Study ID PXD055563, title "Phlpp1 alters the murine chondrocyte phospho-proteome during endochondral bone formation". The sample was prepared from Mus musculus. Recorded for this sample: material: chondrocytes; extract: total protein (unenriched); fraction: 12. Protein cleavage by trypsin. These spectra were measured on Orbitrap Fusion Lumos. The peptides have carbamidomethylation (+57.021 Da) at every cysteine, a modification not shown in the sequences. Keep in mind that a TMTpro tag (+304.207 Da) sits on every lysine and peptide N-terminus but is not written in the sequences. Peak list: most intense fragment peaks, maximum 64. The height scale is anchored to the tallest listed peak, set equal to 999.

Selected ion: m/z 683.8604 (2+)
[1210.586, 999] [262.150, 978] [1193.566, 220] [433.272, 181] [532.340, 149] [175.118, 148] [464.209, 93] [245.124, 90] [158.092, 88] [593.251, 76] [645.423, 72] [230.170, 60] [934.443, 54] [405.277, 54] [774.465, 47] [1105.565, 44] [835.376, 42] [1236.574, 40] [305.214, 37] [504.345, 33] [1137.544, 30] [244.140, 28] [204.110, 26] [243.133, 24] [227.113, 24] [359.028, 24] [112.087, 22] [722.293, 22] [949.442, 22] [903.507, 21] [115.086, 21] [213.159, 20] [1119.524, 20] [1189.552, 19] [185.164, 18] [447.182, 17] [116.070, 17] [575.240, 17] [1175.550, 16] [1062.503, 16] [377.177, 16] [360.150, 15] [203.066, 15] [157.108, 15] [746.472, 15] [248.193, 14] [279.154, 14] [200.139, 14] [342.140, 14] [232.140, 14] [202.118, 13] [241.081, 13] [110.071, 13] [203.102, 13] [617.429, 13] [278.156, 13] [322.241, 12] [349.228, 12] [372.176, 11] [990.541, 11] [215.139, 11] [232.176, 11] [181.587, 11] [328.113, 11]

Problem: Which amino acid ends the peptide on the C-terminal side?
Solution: R = arginine.

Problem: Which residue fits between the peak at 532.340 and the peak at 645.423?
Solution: A gap of 113.083 fits leucine or isoleucine (L/I), residue mass 113.084.

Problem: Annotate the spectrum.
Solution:
  175.118 y1 +R
  262.150 y2 +S
  377.177 y3 +D
  464.209 y4 +S
  593.251 y5 +E
  722.293 y6 +E
  835.376 y7 +L
  934.443 y8 +V
  433.272 b1 +Q
  532.340 b2 +V
  645.423 b3 +L
  774.465 b4 +E
  903.507 b5 +E
  990.541 b6 +S
  1105.565 b7 +D
  157.108 y1-H2O
  158.092 y1-NH3
  244.140 y2-H2O
  245.124 y2-NH3
  360.150 y3-NH3
  447.182 y4-NH3
  575.240 y5-H2O
  405.277 a1
  504.345 a2
  617.429 a3
  746.472 a4
  185.164 int VL-CO
  203.066 int SD
  213.159 int VL
  215.139 int LE-CO
  243.133 int LE
  372.176 int LEE
  112.087 immonium R-NH3
  305.214 tag ion

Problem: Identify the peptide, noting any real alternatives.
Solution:
1. QVLEESDSR [near certain]

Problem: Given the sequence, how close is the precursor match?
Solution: theoretical_mz=683.8603; error=+0.1 ppm.

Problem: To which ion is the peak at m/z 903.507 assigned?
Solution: m/z 903.507 is b5: the first 5 residues (QVLEE), charge 1+.

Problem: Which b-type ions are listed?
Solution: b1, b2, b3, b4, b5, b6 and b7.